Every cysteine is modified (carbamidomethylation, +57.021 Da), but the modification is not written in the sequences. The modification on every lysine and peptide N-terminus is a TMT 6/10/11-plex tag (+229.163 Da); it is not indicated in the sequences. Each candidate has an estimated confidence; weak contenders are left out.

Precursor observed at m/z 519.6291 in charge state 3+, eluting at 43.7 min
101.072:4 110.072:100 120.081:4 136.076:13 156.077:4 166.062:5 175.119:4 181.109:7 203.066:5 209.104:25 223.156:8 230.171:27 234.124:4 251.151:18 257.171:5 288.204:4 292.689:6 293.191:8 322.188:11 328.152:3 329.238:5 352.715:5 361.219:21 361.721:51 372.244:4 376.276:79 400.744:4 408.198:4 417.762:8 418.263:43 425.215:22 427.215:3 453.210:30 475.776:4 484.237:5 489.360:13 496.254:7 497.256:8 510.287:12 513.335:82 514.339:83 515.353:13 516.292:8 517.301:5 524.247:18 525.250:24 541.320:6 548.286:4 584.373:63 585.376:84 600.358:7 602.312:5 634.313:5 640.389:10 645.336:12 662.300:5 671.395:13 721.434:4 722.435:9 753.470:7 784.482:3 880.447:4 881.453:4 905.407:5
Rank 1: AALN[Deamidated]ALQPPEFR
Assignment confidence: 0.60
Neutral mass: 1555.865 Da
Marked peaks: [(175.119, "y1"), (322.188, "y2"), (548.286, "y4"), (645.336, "y5"), (372.244, "b2"), (600.358, "b4"), (671.395, "b5"), (784.482, "b6"), (101.072, "imm Q"), (120.081, "imm F"), (230.171, "tag ion")]

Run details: The sample material stems from Rattus norvegicus. The sample: material: adenohypophysis; multiplexed conditions: negative control and GnRH (gonadorelin) treated. The proteins had been digested by trypsin. Spectra were recorded on Q Exactive HF using HCD fragmentation.